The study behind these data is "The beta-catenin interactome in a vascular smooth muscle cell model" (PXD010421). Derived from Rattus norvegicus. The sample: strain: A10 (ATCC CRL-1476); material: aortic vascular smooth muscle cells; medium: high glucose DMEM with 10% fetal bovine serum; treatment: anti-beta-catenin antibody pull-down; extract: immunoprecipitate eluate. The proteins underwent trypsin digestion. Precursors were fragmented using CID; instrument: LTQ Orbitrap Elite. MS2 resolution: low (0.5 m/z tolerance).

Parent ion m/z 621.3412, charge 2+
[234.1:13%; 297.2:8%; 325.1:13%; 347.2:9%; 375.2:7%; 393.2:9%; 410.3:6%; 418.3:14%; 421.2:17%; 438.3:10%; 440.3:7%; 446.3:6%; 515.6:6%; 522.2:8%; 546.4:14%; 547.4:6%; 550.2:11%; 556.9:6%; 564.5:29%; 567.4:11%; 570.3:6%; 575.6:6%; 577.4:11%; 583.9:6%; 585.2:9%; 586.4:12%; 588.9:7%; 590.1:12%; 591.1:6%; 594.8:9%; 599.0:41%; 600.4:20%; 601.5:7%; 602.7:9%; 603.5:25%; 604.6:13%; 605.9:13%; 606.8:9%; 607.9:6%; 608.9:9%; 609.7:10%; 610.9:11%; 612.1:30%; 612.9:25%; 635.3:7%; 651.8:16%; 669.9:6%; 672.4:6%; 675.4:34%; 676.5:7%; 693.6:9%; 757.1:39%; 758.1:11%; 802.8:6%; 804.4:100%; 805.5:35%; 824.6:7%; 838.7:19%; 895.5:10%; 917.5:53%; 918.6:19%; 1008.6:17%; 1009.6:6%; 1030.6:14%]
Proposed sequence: (cam)-GPLLEEQALSK
Chance of being right: 75%
Measured neutral mass: 1240.668 Da
Ions assigned:
[234.1:13% = y2; 297.2:8% = a3; 325.1:13% = b3; 347.2:9% = y3; 375.2:7% = none; 393.2:9% = none; 410.3:6% = a4; 418.3:14% = y4; 421.2:17% = none; 438.3:10% = b4; 440.3:7% = none; 446.3:6% = none; 515.6:6% = none; 522.2:8% = none; 546.4:14% = y5; 547.4:6% = y5 iso1; 550.2:11% = none; 556.9:6% = none; 564.5:29% = y10²⁺; 567.4:11% = b5; 570.3:6% = none; 575.6:6% = none; 577.4:11% = none; 583.9:6% = none; 585.2:9% = none; 586.4:12% = none; 588.9:7% = none; 590.1:12% = none; 591.1:6% = none; 594.8:9% = none; 599.0:41% = none; 600.4:20% = none; 601.5:7% = none; 602.7:9% = none; 603.5:25% = none; 604.6:13% = none; 605.9:13% = none; 606.8:9% = none; 607.9:6% = none; 608.9:9% = none; 609.7:10% = none; 610.9:11% = none; 612.1:30% = p-H2O²⁺; 612.9:25% = none; 635.3:7% = none; 651.8:16% = none; 669.9:6% = none; 672.4:6% = none; 675.4:34% = y6; 676.5:7% = y6 iso1; 693.6:9% = none; 757.1:39% = none; 758.1:11% = none; 802.8:6% = none; 804.4:100% = y7; 805.5:35% = y7 iso1; 824.6:7% = b7; 838.7:19% = none; 895.5:10% = b8; 917.5:53% = y8; 918.6:19% = y8 iso1; 1008.6:17% = b9; 1009.6:6% = b9 iso1; 1030.6:14% = y9]